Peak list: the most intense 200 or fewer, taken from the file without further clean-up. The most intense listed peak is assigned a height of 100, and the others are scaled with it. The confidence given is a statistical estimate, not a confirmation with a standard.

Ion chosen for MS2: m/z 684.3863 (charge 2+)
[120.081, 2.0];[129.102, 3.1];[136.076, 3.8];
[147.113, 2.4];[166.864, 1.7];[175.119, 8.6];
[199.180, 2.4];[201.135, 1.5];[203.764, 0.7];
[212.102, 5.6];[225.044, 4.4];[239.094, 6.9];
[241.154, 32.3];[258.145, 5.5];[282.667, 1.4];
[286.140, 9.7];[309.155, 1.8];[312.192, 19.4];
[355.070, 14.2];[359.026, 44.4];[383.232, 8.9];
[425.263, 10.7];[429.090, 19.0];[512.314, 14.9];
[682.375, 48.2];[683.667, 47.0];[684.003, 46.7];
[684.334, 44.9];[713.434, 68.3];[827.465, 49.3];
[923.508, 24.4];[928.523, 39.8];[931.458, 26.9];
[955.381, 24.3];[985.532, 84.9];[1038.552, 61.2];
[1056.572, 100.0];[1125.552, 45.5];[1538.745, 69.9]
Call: [+27.9949]-IVAAGTNPVQLTR
Match probability: 85%
Other contenders: -
PTMs: formylation on the N-terminus | Elemental formula: C59H102N18O19 | Theoretical neutral mass: 1366.7569 Da | Error: +0.9 ppm | Explained intensity: 47% | Cleavages seen: 7 of 12 | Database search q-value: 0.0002 | Measured neutral mass: 1366.758 Da | Order not fixed by the main ion series: I1-V2, P8-T12
Ions assigned:
1056.572: y10
985.532: y9
713.434: y6
1038.552: y10-18
827.465: y7
928.523: y8
241.154: b2
312.192: b3
383.232: b4
175.119: y1
212.102: NP internal

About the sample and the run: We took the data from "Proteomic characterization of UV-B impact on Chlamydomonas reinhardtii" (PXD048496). This one is from Chlamydomonas reinhardtii. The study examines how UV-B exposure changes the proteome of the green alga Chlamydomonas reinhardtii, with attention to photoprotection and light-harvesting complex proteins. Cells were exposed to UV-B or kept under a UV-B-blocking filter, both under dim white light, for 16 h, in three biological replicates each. Experimental condition: material: cells, membrane-enriched pellet; treatment: control (UV-B blocked); time: 16 h; medium: High Salt Medium. Digest: trypsin. Spectra were acquired on Q Exactive HF.